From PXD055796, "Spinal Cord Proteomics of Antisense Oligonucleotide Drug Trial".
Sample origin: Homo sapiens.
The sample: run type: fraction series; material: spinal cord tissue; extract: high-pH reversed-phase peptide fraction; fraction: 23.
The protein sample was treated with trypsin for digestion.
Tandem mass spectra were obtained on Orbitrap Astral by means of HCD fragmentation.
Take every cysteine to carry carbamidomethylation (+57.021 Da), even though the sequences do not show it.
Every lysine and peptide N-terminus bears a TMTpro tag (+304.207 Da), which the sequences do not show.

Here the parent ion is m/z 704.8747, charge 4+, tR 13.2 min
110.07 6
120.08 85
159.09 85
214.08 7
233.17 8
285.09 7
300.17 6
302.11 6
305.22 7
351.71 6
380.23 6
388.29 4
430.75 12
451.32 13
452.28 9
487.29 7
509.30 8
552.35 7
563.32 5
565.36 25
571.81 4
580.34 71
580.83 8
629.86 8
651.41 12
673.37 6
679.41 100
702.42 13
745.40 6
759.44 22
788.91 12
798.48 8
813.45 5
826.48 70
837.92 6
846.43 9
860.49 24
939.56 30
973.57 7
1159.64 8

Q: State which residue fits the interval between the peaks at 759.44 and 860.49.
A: Subtraction gives 101.05, which matches the residue mass of threonine (T) (101.05).

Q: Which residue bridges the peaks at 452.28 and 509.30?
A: The gap is 57.02, which matches glycine (G), residue mass 57.02.

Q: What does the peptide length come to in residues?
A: Peptide length = 21 residues.

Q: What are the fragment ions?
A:
451.32 y1
565.36 y2
702.42 y3
351.71 y3++
759.44 y4
380.23 y4++
860.49 y5
430.75 y5++
973.57 y6
487.29 y6++
1159.64 y8
629.86 y9++
673.37 y10++
745.40 y12++
788.91 y13++
846.43 y14++
452.28 b1
509.30 b2
580.34 b3
679.41 b4
826.48 b5
939.56 b6
571.81 y8-NH3++
837.92 y14-NH3++
552.35 a3
651.41 a4
798.48 a5
300.17 int. LW
302.11 int. WD
110.07 immonium H
120.08 immonium F
159.09 immonium W
305.22 intact tag

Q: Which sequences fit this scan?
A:
* FGAVFLWDSGSSVGEITGHNK (high, 99%)

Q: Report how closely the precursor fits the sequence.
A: The mass error is -3.3 ppm, as the calculated m/z is 704.8770.

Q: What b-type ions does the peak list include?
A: b1, b2, b3, b4, b5 and b6.

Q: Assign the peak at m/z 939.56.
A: The ion b6 accounts for m/z 939.56: the first 6 residues (FGAVFL), charge 1+.